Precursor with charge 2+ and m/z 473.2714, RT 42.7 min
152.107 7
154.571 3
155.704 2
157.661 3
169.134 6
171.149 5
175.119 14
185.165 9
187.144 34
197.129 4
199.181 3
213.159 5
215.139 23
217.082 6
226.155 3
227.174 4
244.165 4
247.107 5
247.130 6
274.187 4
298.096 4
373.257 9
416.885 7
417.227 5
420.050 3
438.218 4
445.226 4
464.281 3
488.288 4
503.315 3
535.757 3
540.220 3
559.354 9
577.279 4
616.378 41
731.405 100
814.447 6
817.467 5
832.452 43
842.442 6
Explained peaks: y1 175.12 | y2 274.19 | y3 373.26 | y5 559.35 | y6 616.38 | y7 731.41 | y8 832.45 | b2 215.14 | y8-18 814.45 | b2-18 197.13 | a2 187.14 | internal TD 217.08
Best match: LTDGSVVVR
Conf.: 0.99
Modified residues: none; Elemental formula: C40H72N12O14; Monoisotopic mass: 944.5291 Da; Error: -0.9 ppm; Share of listed intensity explained: 71%; Protein match: Polyribonucleotide nucleotidyltransferase (pnp, O66593); Protein positions: 26-34; Neutral mass: 944.528 Da; Stretches of unproven order: S5-V6

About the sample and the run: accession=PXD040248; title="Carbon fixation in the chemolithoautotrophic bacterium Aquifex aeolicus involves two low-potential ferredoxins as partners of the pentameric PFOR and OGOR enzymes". The biological source of the sample is Aquifex aeolicus. Experimental condition: strain: VF5; material: cells; medium: SME mineral medium with H2/CO2 and thiosulfate; time: late exponential phase; extract: soluble fraction. Digestion of the proteins employed trypsin. Peptides were fragmented with HCD and the spectra were recorded on Q Exactive.